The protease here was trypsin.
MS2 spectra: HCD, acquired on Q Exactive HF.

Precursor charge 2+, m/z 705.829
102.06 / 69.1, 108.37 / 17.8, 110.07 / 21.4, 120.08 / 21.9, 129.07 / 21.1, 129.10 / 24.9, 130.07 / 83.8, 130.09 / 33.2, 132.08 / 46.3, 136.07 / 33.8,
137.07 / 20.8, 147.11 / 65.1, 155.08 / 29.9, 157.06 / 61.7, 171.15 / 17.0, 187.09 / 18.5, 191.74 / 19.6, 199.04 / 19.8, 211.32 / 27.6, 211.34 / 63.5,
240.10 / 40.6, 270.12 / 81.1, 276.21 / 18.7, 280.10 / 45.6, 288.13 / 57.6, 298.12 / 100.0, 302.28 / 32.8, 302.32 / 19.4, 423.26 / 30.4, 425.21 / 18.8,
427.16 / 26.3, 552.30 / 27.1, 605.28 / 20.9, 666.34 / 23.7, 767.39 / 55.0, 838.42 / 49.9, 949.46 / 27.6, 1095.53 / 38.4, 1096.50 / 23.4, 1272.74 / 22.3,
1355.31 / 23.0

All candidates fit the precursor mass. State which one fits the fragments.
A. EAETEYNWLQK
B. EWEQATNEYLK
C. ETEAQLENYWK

Option B.

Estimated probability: 99%
Fragment matches:
102.06  a1
129.10  y1-H2O
130.09  y1-NH3
136.07  immonium Y
147.11  y1
288.13  a2
298.12  b2-H2O
423.26  y3
427.16  b3-H2O
552.30  y4
666.34  y5
767.39  y6
838.42  y7
949.46  y8-NH3
1095.53  y9